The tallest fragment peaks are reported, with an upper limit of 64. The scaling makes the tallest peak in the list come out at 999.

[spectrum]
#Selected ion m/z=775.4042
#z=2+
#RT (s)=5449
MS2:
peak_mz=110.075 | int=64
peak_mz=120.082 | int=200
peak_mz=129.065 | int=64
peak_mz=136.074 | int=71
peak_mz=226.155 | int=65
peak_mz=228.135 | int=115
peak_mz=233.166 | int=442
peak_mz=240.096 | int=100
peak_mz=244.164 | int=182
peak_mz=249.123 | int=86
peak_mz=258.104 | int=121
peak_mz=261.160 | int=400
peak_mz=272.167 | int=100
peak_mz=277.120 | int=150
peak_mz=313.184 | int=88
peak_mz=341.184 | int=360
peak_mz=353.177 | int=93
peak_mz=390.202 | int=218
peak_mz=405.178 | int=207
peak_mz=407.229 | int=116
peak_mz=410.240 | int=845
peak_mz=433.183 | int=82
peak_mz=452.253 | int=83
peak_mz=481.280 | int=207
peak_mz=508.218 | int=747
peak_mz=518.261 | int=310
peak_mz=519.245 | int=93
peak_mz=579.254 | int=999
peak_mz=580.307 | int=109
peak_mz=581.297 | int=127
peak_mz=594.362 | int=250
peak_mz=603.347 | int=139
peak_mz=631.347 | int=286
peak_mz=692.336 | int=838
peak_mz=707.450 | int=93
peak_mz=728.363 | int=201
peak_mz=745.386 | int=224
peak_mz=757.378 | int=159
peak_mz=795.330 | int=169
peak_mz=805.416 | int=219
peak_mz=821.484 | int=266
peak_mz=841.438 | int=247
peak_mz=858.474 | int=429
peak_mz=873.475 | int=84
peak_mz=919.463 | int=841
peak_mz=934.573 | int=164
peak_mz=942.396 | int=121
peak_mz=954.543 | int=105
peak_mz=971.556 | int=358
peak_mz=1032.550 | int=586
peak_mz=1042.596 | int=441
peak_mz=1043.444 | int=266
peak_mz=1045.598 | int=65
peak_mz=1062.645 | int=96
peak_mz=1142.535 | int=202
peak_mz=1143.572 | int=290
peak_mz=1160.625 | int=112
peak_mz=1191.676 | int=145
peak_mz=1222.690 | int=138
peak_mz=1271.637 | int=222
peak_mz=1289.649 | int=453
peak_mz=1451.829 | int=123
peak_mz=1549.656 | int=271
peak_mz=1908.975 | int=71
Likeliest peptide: IFEQLNIIAPS(+79.97)PK
Chance of being right: 99%
Molecular formula: C69H113N16O22P | Theoretical neutral mass: 1548.7953 Da | Precursor mass error: -0.9 ppm | Intensity explained: 78% | Bonds covered: 9 of 12 | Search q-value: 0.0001
Assigned peaks: [(579.25, "y5"), (410.24, "y4-H3PO4"), (919.46, "y8"), (692.34, "y6"), (508.22, "y4"), (1032.55, "y9"), (1289.65, "y11"), (233.17, "a2"), (1042.60, "b9"), (858.47, "b7"), (261.16, "b2"), (971.56, "b8"), (518.26, "b4"), (1143.57, "y10-NH3"), (631.35, "b5"), (821.48, "y8-H3PO4"), (594.36, "y6-H3PO4"), (841.44, "b7-NH3"), (745.39, "b6"), (1271.64, "y11-H2O"), (805.42, "y7"), (390.20, "b3"), (405.18, "int. FEQ"), (481.28, "y5-H3PO4"), (728.36, "b6-NH3"), (120.08, "immonium F"), (244.16, "y2"), (934.57, "y9-H3PO4"), (277.12, "int. FE"), (1191.68, "y11-H3PO4"), (603.35, "a5"), (228.14, "int. LN"), (954.54, "b8-NH3"), (1062.65, "y10-H3PO4"), (707.45, "y7-H3PO4"), (313.18, "y3-H3PO4"), (249.12, "int. FE-CO"), (226.16, "y2-H2O")]

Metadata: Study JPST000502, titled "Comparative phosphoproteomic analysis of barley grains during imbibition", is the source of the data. Recorded for this sample: organism: Hordeum vulgare; strain: Golden Promise; material: embryo; extract: phosphopeptide enrichment (HAMMOC, titania). Enzyme: trypsin. Acquired on TripleTOF 5600.